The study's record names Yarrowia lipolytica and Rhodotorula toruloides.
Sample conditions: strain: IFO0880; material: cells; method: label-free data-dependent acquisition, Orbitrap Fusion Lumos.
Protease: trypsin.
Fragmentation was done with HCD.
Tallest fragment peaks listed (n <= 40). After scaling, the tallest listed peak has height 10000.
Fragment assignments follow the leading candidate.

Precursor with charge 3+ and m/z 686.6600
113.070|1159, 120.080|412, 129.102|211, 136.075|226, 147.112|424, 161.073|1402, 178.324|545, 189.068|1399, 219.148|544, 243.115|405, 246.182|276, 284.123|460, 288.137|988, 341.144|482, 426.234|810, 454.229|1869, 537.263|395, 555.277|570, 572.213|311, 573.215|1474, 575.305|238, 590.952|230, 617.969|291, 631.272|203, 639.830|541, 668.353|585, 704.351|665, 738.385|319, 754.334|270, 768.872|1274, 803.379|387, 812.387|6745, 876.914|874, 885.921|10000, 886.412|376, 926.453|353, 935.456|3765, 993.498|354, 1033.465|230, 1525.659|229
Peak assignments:
147.112 → y1 +K
246.182 → y2 +V
738.385 → y6
993.498 → y9 +PGT
575.305 → y10^2 +R
639.830 → y11^2 +Q[+0.9840]
704.351 → y12^2 +E
768.872 → y13^2 +E
812.387 → y14^2 +S
885.921 → y15^2 +F
590.952 → y15^3
935.456 → y16^2 +V
189.068 → b2 +GM
288.137 → b3 +V
129.102 → y1-18
803.379 → y14-18^2
876.914 → y15-18^2
926.453 → y16-18^2
161.073 → a2
120.080 → imm F
136.075 → imm Y
Peptide: GMVFSEEQ[+0.9840]RPGTPMYTVK
ID confidence: 0.98
Modified residues: deamidation on Q8; Elemental formula: C90H140N22O29S2; Calculated mass: 2056.9598 Da; Explained intensity: 73%; Residues whose order the peaks leave open: G1-M2, P10-T12, P13-T16